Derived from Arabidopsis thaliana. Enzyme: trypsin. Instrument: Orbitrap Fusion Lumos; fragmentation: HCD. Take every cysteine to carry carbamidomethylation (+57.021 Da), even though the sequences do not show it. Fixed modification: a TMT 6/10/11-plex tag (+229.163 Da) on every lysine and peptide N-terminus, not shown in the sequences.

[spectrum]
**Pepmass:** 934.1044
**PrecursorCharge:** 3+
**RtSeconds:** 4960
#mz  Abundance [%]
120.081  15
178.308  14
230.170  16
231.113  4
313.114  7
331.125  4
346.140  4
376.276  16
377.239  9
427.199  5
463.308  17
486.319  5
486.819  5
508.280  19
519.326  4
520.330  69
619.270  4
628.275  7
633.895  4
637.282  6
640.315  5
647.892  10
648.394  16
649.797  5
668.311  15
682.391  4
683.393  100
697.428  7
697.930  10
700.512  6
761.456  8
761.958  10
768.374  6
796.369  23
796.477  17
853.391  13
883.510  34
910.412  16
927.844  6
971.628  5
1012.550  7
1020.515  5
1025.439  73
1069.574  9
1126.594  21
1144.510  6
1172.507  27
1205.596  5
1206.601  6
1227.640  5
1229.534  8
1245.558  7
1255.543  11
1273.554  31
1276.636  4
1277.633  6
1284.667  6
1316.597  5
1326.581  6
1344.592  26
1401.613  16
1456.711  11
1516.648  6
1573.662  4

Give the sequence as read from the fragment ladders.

At charge 3+, a precursor m/z of 934.1044 gives a neutral mass of 2799.291 Da.

From the C-terminus, the y series, with water plus one proton (19.018) as its origin:
y1 376.276: +357.258 = K(+229.16)
y2 463.308: +87.032 = S
y3 520.330: +57.022 = G
y4 683.393: +163.063 = Y
y5 796.477: +113.084 = L/I
y6 883.510: +87.033 = S
y7 1012.550: +129.040 = E
y8 1069.574: +57.024 = G
y9 1126.594: +57.020 = G
y10 1227.640: +101.046 = T
y11 1284.667: +57.027 = G
y13 1456.711: +172.044 = a gap that could be D + G
From the final y ion to the full peptide (MH+): 1343.59 = unidentified residues

b series, N-terminal residue first, counted from a proton (1.007):
b1 377.239: +376.232 = F with the terminal +229.16
b2 508.280: +131.041 = M
b3 668.311: +160.031 = C(+57.02)
b4 796.369: +128.058 = Q
b5 853.391: +57.022 = G
b6 910.412: +57.021 = G
b7 1025.439: +115.027 = D
b8 1172.507: +147.068 = F
b9 1273.554: +101.047 = T
b10 1344.592: +71.038 = A
b11 1401.613: +57.021 = G
b12 1516.648: +115.035 = tentatively D
b13 1573.662: +57.014 = G

Together the steps give FMCQGGDFTAG<115.035>GTGGESLYGSK, with each open stretch written as its mass. L is written for L/I.

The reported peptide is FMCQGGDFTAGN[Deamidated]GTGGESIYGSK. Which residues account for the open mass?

Gap 115.035 -> N[Deamidated] (115.027)
Whole peptide: calculated 2799.289 Da, measured 2799.291.

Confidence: 99%
Labelled peaks:
* 120.081 = imm(F)
* 230.170 = intact tag
* 331.125 = internal GN[Deamidated]GT
* 376.276 = y1
* 377.239 = b1
* 463.308 = y2
* 508.280 = b2
* 520.330 = y3
* 640.315 = a3
* 668.311 = b3
* 683.393 = y4
* 768.374 = a4
* 796.369 = b4
* 796.477 = y5
* 853.391 = b5
* 883.510 = y6
* 910.412 = b6
* 1012.550 = y7
* 1025.439 = b7
* 1069.574 = y8
* 1126.594 = y9
* 1144.510 = a8
* 1172.507 = b8
* 1227.640 = y10
* 1245.558 = a9
* 1255.543 = b9-18
* 1273.554 = b9
* 1284.667 = y11
* 1316.597 = a10
* 1326.581 = b10-18
* 1344.592 = b10
* 1401.613 = b11
* 1456.711 = y13
* 1516.648 = b12
* 1573.662 = b13